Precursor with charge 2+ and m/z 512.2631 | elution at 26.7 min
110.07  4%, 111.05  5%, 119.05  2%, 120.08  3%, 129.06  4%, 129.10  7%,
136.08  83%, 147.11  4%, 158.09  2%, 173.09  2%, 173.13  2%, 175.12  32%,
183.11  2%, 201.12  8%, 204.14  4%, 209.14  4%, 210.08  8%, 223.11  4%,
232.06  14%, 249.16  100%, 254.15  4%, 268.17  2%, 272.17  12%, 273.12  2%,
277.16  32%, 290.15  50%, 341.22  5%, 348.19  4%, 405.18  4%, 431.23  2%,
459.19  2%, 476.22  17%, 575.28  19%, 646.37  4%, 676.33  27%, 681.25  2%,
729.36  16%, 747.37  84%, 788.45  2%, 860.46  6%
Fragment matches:
- immonium Y, 136.08
- y1-NH3, 158.09
- int. AT, 173.09
- int. TV-CO, 173.13
- y1, 175.12
- int. TV-H2O, 183.11
- int. TV, 201.12
- a2, 249.16
- y2-NH3, 273.12
- b2, 277.16
- y2, 290.15
- b3, 348.19
- y3, 405.18
- b4-H2O, 431.23
- y4-NH3, 459.19
- y4, 476.22
- y5, 575.28
- y6, 676.33
- y7-H2O, 729.36
- y7, 747.37
- y8, 860.46
Proposed peptide: YLATVADDR [confident]
Molecular formula: C44H70N12O16 | Calculated mass: 1022.5033 Da | Precursor error: +8.2 ppm | Share of listed intensity explained: 84% | Protein match: WD repeat and SOCS box-containing protein 2 (WSB2, Q9NYS7) | Protein positions: 307-315 | Precursor neutral mass: 1022.512 Da

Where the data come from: The sample material stems from Homo sapiens. The fragments were produced by HCD.